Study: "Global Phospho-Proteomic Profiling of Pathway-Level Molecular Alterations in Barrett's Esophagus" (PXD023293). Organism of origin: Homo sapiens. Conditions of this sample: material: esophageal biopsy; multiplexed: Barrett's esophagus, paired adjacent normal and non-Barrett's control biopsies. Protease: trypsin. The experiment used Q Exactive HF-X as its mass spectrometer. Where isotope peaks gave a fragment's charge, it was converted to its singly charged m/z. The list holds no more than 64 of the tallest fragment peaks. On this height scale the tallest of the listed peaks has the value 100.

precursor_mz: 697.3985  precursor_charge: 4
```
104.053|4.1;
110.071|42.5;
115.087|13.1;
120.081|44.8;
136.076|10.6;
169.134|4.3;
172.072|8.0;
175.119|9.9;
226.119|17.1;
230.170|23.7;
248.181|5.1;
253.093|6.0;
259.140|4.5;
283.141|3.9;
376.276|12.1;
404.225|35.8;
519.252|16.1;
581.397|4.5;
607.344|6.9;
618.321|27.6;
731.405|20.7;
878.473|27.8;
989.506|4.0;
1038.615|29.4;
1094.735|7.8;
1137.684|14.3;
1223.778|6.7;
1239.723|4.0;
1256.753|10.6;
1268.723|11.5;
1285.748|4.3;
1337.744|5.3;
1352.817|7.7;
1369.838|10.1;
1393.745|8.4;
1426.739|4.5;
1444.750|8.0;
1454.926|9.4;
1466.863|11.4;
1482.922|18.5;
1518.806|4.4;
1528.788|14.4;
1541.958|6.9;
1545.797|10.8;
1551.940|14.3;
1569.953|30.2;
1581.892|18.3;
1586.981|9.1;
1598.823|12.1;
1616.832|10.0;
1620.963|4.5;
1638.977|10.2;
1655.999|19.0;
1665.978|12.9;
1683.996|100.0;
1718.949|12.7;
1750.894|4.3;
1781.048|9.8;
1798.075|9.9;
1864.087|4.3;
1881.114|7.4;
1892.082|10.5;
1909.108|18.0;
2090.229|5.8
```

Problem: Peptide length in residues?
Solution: Residue count: 20.

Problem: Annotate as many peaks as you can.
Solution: 175.119: y1 | 404.225: y4 | 519.252: y5 | 618.321: y6 | 731.405: y7 | 878.473: y8 | 1256.753: b6 | 1369.838: b7 | 1482.922: b8 | 1569.953: b9 | 1683.996: b10 | 1781.048: b11 | 1909.108: b12 | 259.140: y2-NH3 | 989.506: y9-NH3 | 1239.723: b6-NH3 | 1352.817: b7-NH3 | 1551.940: b9-H2O | 1665.978: b10-H2O | 1892.082: b12-NH3 | 1454.926: a8 | 1541.958: a9 | 1655.999: a10 | 1881.114: a12 | 226.119: int(PQ) | 120.081: immonium F | 230.170: intact tag

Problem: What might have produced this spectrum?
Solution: [TMT6plex]-WK[TMT6plex]RPTELLSNPQFIVDGATR
Assignment confidence: 99%

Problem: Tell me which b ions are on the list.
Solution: b6, b7, b8, b9, b10, b11 and b12.

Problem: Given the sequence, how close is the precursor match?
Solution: Using the theoretical m/z of 697.3984, one obtains an error of +0.1 ppm.